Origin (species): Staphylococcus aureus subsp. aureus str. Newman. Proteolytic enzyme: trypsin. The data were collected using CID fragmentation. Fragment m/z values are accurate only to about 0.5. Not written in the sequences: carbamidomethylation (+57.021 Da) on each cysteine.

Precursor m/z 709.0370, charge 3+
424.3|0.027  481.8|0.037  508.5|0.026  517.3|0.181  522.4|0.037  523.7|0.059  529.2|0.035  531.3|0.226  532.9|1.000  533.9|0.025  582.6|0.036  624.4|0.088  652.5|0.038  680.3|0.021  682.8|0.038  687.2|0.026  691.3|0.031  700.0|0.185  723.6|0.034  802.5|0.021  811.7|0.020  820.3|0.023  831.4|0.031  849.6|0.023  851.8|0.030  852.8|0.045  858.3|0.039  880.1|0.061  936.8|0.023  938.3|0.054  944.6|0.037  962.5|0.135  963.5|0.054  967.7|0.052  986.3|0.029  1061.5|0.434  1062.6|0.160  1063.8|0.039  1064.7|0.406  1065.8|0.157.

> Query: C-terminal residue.
The residue is lysine (K).

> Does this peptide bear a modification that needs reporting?
The answer is yes: a heavy SILAC label on R5 and a heavy SILAC label on K19.

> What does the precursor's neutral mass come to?
Mass (neutral) 2124.089 Da, computed as (m/z − 1.00728) × 3.

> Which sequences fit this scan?
SYMDR[Label:13C(6)15N(4)]GELVPDEVTVGIVK[Label:13C(6)15N(2)] - 0.99

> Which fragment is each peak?
424.3 -> y4 | 481.8 -> b8++ | 531.3 -> b9++ | 532.9 -> y10++ | 624.4 -> y6 | 723.6 -> y7 | 831.4 -> b7-H2O | 880.1 -> b16++ | 944.6 -> b8-H2O | 962.5 -> b8 | 963.5 -> b8 M+1 | 967.7 -> y9 | 1061.5 -> b9 | 1062.6 -> b9 M+1 | 1064.7 -> y10 | 1065.8 -> y10 M+1

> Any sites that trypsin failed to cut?
No site was missed.